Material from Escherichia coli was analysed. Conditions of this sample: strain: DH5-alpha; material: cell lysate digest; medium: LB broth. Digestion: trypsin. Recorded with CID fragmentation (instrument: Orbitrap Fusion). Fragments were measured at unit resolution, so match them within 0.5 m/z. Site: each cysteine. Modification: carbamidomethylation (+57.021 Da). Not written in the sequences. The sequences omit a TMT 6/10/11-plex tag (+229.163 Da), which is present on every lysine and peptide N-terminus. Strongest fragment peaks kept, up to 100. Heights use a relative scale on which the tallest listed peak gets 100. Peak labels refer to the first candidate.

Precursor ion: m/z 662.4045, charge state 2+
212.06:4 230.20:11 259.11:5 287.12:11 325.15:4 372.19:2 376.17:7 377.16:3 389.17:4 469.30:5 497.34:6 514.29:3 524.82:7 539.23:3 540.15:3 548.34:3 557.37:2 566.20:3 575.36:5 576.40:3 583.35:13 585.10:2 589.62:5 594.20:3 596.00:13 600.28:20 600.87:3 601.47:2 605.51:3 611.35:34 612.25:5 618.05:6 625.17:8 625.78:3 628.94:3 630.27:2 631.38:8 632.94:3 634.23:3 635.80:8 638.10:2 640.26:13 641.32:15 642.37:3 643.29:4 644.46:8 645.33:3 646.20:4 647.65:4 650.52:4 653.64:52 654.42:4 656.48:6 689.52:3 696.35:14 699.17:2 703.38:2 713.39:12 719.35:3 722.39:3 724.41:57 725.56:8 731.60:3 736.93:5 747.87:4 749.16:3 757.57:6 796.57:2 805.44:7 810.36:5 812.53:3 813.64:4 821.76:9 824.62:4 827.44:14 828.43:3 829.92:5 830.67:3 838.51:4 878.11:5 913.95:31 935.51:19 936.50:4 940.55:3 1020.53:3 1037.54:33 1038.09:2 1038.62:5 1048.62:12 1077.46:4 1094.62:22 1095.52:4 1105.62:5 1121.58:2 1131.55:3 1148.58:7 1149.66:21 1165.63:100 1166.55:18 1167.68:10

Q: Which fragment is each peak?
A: 389.17 -> y3 +LTR, 600.28 -> y5 +PN, 713.39 -> y6 +L, 827.44 -> y7 +N, 940.55 -> y8 +L, 1037.54 -> y9 +P, 287.12 -> b1 +G, 497.34 -> b3 +PL, 611.35 -> b4 +N, 724.41 -> b5 +L, 935.51 -> b7 +PN, 1048.62 -> b8 +L, 1149.66 -> b9 +T, 372.19 -> y3-NH3, 696.35 -> y6-NH3, 1131.55 -> b9-H2O, 469.30 -> a3, 583.35 -> a4, 653.64 -> p-H2O(2+), 612.25 -> b4 isotope, 725.56 -> b5 isotope, 828.43 -> y7 isotope, 936.50 -> b7 isotope

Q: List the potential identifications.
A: GPLNLPNLTR, 99%

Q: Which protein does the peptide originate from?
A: Phosphopentomutase (deoB, P0A6K8), residues 49 to 58.

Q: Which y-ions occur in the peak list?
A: y3, y5, y6, y7, y8 and y9.

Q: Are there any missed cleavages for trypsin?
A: Count: 0.

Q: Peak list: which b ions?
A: b1, b3, b4, b5, b7, b8 and b9.